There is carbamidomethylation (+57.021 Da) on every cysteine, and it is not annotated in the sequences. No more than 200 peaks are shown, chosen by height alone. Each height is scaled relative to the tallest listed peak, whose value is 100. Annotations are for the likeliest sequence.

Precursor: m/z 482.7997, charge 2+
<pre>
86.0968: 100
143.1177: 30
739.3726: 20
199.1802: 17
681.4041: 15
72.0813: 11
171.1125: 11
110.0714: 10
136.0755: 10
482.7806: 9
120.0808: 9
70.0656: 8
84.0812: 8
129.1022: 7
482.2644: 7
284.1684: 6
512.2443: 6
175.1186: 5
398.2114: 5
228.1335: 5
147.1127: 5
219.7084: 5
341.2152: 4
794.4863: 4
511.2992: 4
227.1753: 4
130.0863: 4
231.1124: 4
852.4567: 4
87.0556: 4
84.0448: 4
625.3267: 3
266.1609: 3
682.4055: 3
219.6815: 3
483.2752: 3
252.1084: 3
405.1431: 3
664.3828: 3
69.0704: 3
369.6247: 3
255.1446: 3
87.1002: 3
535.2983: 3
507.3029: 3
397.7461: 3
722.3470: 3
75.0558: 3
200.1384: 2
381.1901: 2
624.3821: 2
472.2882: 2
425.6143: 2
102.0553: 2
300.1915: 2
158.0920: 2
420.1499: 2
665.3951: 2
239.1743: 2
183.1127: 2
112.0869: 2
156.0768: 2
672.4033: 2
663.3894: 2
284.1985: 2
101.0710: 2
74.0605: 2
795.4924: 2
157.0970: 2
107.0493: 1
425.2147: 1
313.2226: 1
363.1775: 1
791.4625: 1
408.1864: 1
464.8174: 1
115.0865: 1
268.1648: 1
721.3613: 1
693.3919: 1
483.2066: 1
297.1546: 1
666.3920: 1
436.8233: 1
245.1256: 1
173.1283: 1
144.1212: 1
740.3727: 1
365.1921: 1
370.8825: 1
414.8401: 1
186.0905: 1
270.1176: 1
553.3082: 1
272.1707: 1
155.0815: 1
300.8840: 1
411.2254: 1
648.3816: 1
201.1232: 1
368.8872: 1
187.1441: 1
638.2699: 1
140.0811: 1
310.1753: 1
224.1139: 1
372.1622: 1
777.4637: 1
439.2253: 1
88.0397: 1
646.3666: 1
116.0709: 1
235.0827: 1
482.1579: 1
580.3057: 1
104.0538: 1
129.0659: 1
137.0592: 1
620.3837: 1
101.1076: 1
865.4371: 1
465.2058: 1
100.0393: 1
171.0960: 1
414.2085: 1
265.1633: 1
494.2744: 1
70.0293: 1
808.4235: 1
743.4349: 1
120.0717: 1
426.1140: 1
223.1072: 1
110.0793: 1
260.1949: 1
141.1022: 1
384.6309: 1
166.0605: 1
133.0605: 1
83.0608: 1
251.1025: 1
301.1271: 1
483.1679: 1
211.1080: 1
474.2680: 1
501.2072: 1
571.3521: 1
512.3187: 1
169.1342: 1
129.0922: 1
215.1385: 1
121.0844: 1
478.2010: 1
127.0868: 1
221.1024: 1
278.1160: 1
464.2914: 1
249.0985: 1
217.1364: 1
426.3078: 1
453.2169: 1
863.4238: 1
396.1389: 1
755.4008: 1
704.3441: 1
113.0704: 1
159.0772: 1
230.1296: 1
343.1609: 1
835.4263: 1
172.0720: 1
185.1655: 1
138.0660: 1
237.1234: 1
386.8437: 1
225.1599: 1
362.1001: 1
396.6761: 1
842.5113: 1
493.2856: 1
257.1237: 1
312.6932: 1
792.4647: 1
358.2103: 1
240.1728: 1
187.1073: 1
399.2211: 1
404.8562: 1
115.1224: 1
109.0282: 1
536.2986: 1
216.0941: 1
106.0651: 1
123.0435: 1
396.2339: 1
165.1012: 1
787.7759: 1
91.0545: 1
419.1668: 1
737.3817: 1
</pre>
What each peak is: 147.1127 y1, 284.1684 y2, 398.2114 y3, 511.2992 y4, 624.3821 y5, 312.6932 y5^2, 681.4041 y6, 794.4863 y7, 397.7461 y7^2, 171.1125 b2, 284.1985 b3, 341.2152 b4, 129.1022 y1-H2O, 130.0863 y1-NH3, 266.1609 y2-H2O, 381.1901 y3-NH3, 493.2856 y4-H2O, 494.2744 y4-NH3, 664.3828 y6-NH3, 777.4637 y7-NH3, 143.1177 a2, 313.2226 a4, 199.1802 internal II-CO, 200.1384 internal IN-CO, 224.1139 internal NH-CO, 227.1753 internal II, 228.1335 internal IN, 252.1084 internal NH, 365.1921 internal INH, 84.0812 imm. K-NH3, 86.0968 imm. L/I, 87.0556 imm. N, 101.1076 imm. K, 110.0714 imm. H, 87.1002 imm. L/I M+1, 144.1212 a2 M+1, 682.4055 y6 M+1, 795.4924 y7 M+1
Call: GIIGLINHK, high, 99%
Mods: none
Elemental formula: C44H77N13O11
Mass error: -1.8 ppm
Backbone bonds with an ion: 7 of 8
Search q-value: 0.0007
Source protein: Rhoptry neck protein 3 (PF3D7_1252100, Q8I4R5)
Organism: Plasmodium falciparum
Neutral mass: 963.585 Da
Stretches of unproven order: G1-I2

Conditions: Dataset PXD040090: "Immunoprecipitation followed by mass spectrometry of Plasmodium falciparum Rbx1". The sample material stems from Plasmodium falciparum 3D7. Experimental condition: genotype: episomal PfRbx1-myc expression; treatment: Myc-Trap immunoprecipitation; extract: anti-Myc immunoprecipitate eluate. Digest: trypsin. The instrument in this experiment was Q Exactive HF; ions were fragmented by HCD.